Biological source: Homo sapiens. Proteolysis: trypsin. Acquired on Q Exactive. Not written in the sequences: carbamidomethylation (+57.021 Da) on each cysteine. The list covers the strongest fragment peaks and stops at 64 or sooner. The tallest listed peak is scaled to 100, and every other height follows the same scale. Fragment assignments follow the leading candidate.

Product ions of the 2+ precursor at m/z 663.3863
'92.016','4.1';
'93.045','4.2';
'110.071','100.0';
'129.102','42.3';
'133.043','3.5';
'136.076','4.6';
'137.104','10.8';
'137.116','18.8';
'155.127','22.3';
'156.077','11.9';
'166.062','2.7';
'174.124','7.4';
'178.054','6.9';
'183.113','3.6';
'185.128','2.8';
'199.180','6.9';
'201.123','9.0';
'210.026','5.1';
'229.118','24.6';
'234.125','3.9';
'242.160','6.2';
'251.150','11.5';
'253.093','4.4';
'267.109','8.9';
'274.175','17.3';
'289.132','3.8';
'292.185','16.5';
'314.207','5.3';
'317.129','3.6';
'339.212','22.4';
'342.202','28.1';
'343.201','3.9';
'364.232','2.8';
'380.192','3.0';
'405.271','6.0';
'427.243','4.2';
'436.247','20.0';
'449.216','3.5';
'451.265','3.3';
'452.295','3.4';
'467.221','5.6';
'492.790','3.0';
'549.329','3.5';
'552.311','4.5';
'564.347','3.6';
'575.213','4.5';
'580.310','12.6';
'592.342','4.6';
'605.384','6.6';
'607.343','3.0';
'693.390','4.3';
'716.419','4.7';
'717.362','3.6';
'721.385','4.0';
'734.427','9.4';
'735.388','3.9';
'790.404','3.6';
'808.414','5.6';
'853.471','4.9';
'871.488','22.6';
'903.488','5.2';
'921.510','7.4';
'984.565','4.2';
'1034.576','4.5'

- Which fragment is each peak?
  155.127 y1 +K[Label:13C(6)15N(2)], 292.185 y2 +H, 405.271 y3 +L, 605.384 y5 +SI, 734.427 y6 +E, 871.488 y7 +H, 436.247 y7++, 984.565 y8 +I, 492.790 y8++, 549.329 y9++ +L, 229.118 b2 +LD, 342.202 b3 +L, 592.342 b5 +IH, 721.385 b6 +E, 808.414 b7 +S, 921.510 b8 +I, 1034.576 b9 +L, 137.116 y1-H2O, 274.175 y2-H2O, 716.419 y6-H2O, 853.471 y7-H2O, 427.243 y7-H2O++, 790.404 b7-H2O, 903.488 b8-H2O, 201.123 a2, 314.207 a3, 564.347 a5, 693.390 a6, 251.150 int IH, 267.109 int HE, 364.232 int LIH, 380.192 int IHE, 451.265 int SILH, 467.221 int IHES, 110.071 imm H

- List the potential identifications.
  LDLIHESILHK[Label:13C(6)15N(2)]
Assignment confidence: near certain, 99%

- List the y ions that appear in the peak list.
  y1, y2, y3, y5, y6, y7, y8 and y9.

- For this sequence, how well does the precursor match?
  That is an error of -1.0 ppm, since the calculated m/z is 663.3870.